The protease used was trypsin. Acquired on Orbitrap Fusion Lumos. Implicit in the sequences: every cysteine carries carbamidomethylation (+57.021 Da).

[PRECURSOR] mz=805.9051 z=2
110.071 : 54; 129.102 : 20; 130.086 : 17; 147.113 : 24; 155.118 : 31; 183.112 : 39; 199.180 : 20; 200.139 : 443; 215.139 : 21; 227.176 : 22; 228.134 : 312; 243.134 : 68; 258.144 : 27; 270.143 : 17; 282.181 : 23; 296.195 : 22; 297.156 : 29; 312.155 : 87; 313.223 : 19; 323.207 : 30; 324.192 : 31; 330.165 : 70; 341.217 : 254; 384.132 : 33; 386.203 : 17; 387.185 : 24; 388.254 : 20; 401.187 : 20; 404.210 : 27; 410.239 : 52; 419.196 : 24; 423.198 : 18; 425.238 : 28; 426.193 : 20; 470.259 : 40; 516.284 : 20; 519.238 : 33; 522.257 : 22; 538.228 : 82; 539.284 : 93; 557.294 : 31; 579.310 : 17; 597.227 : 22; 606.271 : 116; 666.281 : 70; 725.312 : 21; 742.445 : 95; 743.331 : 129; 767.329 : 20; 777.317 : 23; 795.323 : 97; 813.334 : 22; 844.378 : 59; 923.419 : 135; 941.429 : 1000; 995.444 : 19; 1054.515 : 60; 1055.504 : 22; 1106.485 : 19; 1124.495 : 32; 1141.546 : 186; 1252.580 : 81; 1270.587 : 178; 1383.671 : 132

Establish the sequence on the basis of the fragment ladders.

The precursor's neutral mass is 1609.796 Da, given m/z 805.9051 and charge 2+.

For the y series, read from the C-terminus and start from water plus a proton (19.018):
y1 147.113: +128.095 = K
y3 404.210: +257.097 = a gap, perhaps A + W, or C(+57.02) + P, or E + Q
y4 519.238: +115.028 = D
y5 606.271: +87.033 = S
y6 743.331: +137.060 = H
y7 844.378: +101.047 = T
y8 941.429: +97.051 = P
y9 1054.515: +113.086 = L/I
y10 1141.546: +87.031 = S
y11 1270.587: +129.041 = E
y12 1383.671: +113.084 = L/I
Interval from the last y ion to the full peptide (MH+): 227.13 = a gap, perhaps A + R, or L/I + N, or Q + V

From the N-terminus, the b series, with one proton (1.007) as its origin:
b2 228.134: +227.127 = a gap, perhaps A + R, or L/I + N, or Q + V
b3 341.217: +113.083 = L/I
b4 470.259: +129.042 = E
b5 557.294: +87.035 = S

These singly charged ions give only part of the sequence: <227.127>LESLPTHSD<257.097>K. L is written for L/I.

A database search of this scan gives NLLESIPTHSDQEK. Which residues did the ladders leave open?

NL weighs 227.127, for the gap of 227.127.
QE weighs 257.101, for the gap of 257.097.
Its calculated mass is 1609.795 Da, and the precursor gives 1609.796.

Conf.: confident, 99%
What each peak is:
147.11	y1
404.21	y3
519.24	y4
606.27	y5
743.33	y6
844.38	y7
941.43	y8
1054.52	y9
1141.55	y10
1270.59	y11
1383.67	y12
228.13	b2
341.22	b3
470.26	b4
557.29	b5
129.10	y1-H2O
130.09	y1-NH3
258.14	y2-H2O
386.20	y3-H2O
387.19	y3-NH3
923.42	y8-H2O
1252.58	y11-H2O
323.21	b3-H2O
324.19	b3-NH3
539.28	b5-H2O
200.14	a2
313.22	a3
199.18	int. LL-CO
215.14	int. LE-CO
227.18	int. LL
243.13	int. LE
312.16	int. LES-H2O
330.17	int. LES
423.20	int. PTHS
538.23	int. PTHSD
666.28	int. PTHSDQ
110.07	Imm-H